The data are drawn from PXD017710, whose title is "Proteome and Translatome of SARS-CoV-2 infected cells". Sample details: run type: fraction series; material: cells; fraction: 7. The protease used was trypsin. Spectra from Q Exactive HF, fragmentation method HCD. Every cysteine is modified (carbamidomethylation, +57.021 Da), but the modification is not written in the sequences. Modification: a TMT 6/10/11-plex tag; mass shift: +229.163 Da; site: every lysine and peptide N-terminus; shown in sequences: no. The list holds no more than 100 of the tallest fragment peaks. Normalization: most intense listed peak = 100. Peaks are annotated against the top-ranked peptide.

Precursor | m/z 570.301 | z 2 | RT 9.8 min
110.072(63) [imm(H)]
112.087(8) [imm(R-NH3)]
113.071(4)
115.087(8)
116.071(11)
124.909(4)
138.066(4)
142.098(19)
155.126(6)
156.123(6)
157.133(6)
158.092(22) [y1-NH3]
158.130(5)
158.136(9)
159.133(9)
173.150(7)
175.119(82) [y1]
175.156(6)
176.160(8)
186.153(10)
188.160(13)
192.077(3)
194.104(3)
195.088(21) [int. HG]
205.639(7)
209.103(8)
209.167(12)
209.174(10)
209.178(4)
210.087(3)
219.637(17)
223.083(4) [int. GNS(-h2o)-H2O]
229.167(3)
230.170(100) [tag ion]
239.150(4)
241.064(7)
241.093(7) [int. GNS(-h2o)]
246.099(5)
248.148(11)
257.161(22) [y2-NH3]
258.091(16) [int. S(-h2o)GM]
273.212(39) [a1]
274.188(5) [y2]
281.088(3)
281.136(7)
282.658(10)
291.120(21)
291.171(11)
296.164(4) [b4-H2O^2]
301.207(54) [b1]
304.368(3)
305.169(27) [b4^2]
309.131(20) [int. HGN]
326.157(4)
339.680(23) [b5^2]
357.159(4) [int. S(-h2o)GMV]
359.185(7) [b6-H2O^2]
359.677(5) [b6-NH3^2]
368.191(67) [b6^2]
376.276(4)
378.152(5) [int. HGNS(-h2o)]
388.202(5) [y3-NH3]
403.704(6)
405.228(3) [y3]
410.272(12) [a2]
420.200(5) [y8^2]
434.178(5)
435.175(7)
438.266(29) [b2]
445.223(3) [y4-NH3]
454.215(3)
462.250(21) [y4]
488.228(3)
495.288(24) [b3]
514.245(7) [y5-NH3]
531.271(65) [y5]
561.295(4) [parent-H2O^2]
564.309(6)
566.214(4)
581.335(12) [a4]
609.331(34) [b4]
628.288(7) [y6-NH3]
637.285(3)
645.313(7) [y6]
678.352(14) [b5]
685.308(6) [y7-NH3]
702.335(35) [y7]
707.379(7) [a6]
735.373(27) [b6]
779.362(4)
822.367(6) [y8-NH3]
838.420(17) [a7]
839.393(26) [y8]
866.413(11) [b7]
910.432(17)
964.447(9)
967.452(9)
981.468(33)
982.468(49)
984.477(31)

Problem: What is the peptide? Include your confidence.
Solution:
1. AHGNS(-h2o)GMVR 0.90